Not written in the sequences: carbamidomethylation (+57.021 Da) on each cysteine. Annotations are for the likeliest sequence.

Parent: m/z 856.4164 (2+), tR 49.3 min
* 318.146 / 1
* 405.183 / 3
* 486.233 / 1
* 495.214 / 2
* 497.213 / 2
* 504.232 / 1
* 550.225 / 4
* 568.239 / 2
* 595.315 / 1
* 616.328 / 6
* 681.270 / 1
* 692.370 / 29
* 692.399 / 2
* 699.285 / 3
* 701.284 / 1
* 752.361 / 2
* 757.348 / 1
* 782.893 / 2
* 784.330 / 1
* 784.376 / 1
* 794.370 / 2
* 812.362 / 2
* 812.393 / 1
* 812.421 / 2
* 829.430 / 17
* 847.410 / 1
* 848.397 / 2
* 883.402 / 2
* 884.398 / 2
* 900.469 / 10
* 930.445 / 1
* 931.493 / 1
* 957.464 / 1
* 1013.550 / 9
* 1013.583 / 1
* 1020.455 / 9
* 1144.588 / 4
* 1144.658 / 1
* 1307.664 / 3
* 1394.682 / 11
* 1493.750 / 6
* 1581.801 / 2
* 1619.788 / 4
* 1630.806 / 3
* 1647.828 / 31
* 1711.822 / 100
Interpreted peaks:
595.32 → y5
692.37 → y6 +P
829.43 → y7 +H
900.47 → y8 +A
1013.55 → y9 +L
1144.59 → y10 +M
1307.66 → y11 +Y
1394.68 → y12 +S
1493.75 → y13 +V
782.89 → y14^2+ +A
318.15 → b3 +M(+15.99)AV
405.18 → b4 +S
568.24 → b5 +Y
699.29 → b6 +M
812.36 → b7 +L
883.40 → b8 +A
1020.46 → b9 +H
812.39 → y7-NH3
550.23 → b5-H2O
681.27 → b6-H2O
847.41 → precursor-H2O^2+
1711.82 → precursor
Best candidate: M(+15.99)AVSYMLAHPYGVTR (99%)
Molecular formula: C76H118N20O21S2
Calculated monoisotopic mass: 1710.8222 Da
Error: -2.3 ppm
Cleavages seen: 10 of 14
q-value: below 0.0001
Protein match: Alpha-amylase (amy2a, A0A8C9YQW6)
Measured neutral mass: 1710.818 Da
Order not fixed by the main ion series: Y11-R15

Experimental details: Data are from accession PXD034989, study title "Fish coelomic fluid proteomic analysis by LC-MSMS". Proteolysis was carried out with trypsin. MS/MS acquired on timsTOF Pro.